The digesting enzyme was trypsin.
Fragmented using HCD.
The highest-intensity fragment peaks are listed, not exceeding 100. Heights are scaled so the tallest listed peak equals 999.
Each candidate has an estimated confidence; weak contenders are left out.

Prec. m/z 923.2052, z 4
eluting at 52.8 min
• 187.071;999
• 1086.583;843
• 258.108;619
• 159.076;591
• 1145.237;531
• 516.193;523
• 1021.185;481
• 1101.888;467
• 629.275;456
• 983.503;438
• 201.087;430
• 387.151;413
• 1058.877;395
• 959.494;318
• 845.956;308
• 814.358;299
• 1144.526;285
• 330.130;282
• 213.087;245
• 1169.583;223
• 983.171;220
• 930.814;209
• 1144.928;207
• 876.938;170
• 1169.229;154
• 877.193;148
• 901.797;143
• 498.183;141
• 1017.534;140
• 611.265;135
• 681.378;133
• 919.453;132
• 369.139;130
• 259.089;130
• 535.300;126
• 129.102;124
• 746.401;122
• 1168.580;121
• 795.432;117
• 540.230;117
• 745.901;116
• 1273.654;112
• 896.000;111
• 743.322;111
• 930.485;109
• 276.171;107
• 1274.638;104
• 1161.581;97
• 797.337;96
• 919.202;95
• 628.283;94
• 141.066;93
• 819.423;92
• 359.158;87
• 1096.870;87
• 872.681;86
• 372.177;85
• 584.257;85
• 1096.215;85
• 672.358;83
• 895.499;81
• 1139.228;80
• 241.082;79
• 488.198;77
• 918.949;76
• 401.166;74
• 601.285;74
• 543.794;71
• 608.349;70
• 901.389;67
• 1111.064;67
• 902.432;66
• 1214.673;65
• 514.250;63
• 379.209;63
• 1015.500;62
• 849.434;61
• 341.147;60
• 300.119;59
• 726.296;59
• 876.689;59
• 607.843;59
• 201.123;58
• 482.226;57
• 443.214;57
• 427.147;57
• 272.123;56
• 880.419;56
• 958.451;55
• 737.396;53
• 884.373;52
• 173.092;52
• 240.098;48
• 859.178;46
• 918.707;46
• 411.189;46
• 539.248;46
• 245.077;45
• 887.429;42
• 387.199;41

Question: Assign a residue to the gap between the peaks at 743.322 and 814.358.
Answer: The separation is 71.036, consistent with alanine (A) at residue mass 71.037.

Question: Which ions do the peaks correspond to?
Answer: a(2) 159.076 | internal AE-CO 173.092 | b(2) 187.071 | internal AE 201.087 | internal VT 201.123 | b(3)-H2O 240.098 | internal DE 245.077 | b(3) 258.108 | internal AAE 272.123 | internal FK 276.171 | internal AEE 330.130 | a(4) 359.158 | b(4)-H2O 369.139 | internal EEL 372.177 | y(3) 379.209 | b(4) 387.151 | internal AAEE 401.166 | internal AEEL 443.214 | a(5) 488.198 | b(5)-H2O 498.183 | b(5) 516.193 | y(5) 535.300 | y(10)++ 543.794 | a(6) 601.285 | y(11)++ 607.843 | y(11)++ isotope 608.349 | b(6)-H2O 611.265 | b(6) 629.275 | y(6) 672.358 | y(12)++ 681.378 | b(7)-NH3 726.296 | b(7) 743.322 | y(13)++ 745.901 | y(13)++ isotope 746.401 | y(14)++ 795.432 | b(8)-NH3 797.337 | b(8) 814.358 | y(7) 819.423 | y(15)++ 845.956 | y(22)+++ 849.434 | y(31)++++ 876.689 | y(31)++++ isotope 876.938 | y(31)++++ 2nd isotope 877.193 | b(9)-NH3 884.373 | y(16)++ 895.499 | y(16)++ isotope 896.000 | b(9) 901.389 | parent-H2O++++ 918.707 | parent-NH3++++ 918.949 | parent-NH3++++ isotope 919.202 | parent-NH3++++ 2nd isotope 919.453 | y(24)+++ 930.485 | y(24)+++ isotope 930.814 | y(25)+++ 959.494 | y(26)+++ 983.171 | y(26)+++ isotope 983.503 | y(18)++ 1017.534 | y(27)+++ 1021.185 | y(28)+++ 1058.877 | y(10) 1086.583 | y(29)+++ 1101.888 | b(11) 1144.526 | y(31)+++ 1168.580 | y(11) 1214.673 | y(22)++ 1273.654

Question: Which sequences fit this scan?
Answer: DAAEELNASSRPQTWDEVTVEFKPGLFHGVGFR, 0.99